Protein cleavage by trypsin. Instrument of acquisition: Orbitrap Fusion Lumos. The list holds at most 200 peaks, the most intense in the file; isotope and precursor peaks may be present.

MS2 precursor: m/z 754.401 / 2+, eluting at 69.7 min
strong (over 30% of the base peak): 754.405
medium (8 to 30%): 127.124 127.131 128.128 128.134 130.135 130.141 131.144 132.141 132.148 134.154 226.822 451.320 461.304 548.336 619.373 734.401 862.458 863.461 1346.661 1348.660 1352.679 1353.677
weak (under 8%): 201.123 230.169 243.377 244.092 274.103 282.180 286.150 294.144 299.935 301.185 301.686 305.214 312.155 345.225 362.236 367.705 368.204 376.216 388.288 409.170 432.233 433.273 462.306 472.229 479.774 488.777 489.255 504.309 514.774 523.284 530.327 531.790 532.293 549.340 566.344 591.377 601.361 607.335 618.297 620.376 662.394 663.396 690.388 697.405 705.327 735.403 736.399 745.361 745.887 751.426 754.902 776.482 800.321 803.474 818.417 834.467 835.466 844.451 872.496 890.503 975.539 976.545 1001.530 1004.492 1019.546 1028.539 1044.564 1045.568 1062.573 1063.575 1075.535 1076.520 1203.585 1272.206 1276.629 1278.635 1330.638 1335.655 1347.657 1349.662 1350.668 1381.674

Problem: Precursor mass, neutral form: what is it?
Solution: First m/z − 1.00728, then × 2: 1506.787 Da.

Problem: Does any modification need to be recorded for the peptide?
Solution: Yes, namely a TMTpro tag on the N-terminus.

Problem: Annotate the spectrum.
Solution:
p++ 754.405
reporter ion 131.144
reporter ion 134.154
reporter ion 127.131
reporter ion 127.124
reporter ion 128.128
reporter ion 130.141
reporter ion 130.135
reporter ion 128.134
reporter ion 132.148
reporter ion 132.141
b1 433.273
p++ isotope 754.902
y3 489.255
whole tag 305.214
y8 1075.535
b3 690.388
b2 504.309
b6 1019.546
y7 1004.492
a3 662.394
b4 803.474
y5 705.327
y2-NH3 286.150
y6 818.417
p-NH3++ 745.887
y3-NH3 472.229
b6-H2O 1001.530
b5 890.503
b5-H2O 872.496
y4 618.297

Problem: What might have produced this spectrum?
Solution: [TMTpro]-QAWISEWQR
ID confidence: firm, 99%
Competing matches: n/a

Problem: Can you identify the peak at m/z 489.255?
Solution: m/z: 489.255 | Ion: y3 | Description: the last 3 residues (WQR), charge 1+

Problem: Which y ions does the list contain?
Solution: y3, y4, y5, y6, y7 and y8.

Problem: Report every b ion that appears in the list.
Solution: b1, b2, b3, b4, b5 and b6.